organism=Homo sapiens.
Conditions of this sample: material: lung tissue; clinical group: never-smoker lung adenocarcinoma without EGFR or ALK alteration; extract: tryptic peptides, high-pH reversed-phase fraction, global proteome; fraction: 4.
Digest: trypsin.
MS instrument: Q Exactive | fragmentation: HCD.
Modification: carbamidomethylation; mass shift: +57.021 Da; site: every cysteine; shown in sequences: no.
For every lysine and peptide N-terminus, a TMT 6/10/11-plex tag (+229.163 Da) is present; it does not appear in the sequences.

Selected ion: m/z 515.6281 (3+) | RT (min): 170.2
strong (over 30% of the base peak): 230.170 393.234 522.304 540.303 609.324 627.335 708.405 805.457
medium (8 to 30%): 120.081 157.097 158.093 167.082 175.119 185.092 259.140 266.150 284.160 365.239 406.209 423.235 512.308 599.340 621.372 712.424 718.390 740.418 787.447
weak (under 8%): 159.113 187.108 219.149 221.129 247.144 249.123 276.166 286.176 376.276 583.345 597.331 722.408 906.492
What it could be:
1. YFSLPSVVFTR [secure, 99%]
Modifications: only the fixed ones
Formula: C72[13C]4H114N15[15N]O18
Calculated monoisotopic mass: 1543.8602 Da
Precursor mass error: +1.5 ppm
Protein: UDP-glucuronosyltransferase 1A10 (UGT1A10, Q9HAW8)
Neutral mass: 1543.862 Da
Explained peaks: {"y1 +R": 175.12, "y2 +T": 276.17, "y3 +F": 423.24, "y4 +V": 522.30, "y5 +V": 621.37, "y6 +S": 708.41, "y7 +P": 805.46, "b1 +Y": 393.23, "b2 +F": 540.30, "b3 +S": 627.34, "b4 +L": 740.42, "y1-NH3": 158.09, "y2-NH3": 259.14, "y3-NH3": 406.21, "y7-H2O": 787.45, "b3-H2O": 609.32, "b4-H2O": 722.41, "b6-H2O": 906.49, "a1": 365.24, "a2": 512.31, "a3": 599.34, "a4": 712.42, "internal PS-CO": 157.10, "internal SV-CO": 159.11, "internal PS-H2O": 167.08, "internal PS": 185.09, "internal SV": 187.11, "internal VF-CO": 219.15, "internal FT-CO": 221.13, "internal VF": 247.14, "internal FT": 249.12, "internal PSV-H2O": 266.15, "internal PSV": 284.16, "internal SVV": 286.18, "F immonium": 120.08, "tag ion": 230.17}